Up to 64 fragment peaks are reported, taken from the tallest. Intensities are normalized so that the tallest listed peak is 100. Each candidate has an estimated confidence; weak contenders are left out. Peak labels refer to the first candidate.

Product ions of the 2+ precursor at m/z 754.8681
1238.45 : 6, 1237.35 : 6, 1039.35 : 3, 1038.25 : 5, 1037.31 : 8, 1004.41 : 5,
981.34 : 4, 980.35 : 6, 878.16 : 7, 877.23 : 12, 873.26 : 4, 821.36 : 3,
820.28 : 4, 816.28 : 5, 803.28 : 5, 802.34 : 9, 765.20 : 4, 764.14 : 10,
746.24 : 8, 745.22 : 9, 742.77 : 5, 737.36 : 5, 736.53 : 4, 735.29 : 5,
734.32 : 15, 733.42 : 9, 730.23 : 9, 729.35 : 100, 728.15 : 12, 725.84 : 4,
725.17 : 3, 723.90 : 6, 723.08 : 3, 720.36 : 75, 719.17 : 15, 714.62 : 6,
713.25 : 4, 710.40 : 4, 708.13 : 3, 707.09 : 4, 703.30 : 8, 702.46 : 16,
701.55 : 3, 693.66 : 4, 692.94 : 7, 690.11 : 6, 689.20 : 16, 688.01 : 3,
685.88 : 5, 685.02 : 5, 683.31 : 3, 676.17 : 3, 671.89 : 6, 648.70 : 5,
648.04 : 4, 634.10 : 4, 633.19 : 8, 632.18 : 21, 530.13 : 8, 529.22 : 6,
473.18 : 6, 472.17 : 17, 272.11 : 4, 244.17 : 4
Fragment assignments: [(472.17, "y4"), (632.18, "y5"), (745.22, "y6"), (816.28, "y7"), (1237.35, "y10"), (272.11, "b2"), (530.13, "b4"), (764.14, "b6"), (877.23, "b7"), (1037.31, "b8"), (728.15, "y6-NH3"), (473.18, "y4 13C"), (633.19, "y5 13C"), (765.20, "b6 13C"), (878.16, "b7 13C"), (1038.25, "b8 13C"), (1238.45, "y10 13C")]
Top candidate: [Carbamidomethyl]-TIEEYAIC[Carbamidomethyl]PDLK
Confidence: 0.85
Mods: carbamidomethylation on the N-terminus and carbamidomethylation on C8
Chemical formula: C66H105N15O23S
Precursor mass error: -0.8 ppm
Matched intensity: 25%
Backbone bonds with an ion: 6 of 11
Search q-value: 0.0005
Precursor neutral mass: 1507.722 Da

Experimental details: Conditions of this sample: material: liver. The protein sample was treated with trypsin for digestion. The peptide ions were fragmented by CID. Fragment masses are of low resolution, good to about 0.5 m/z.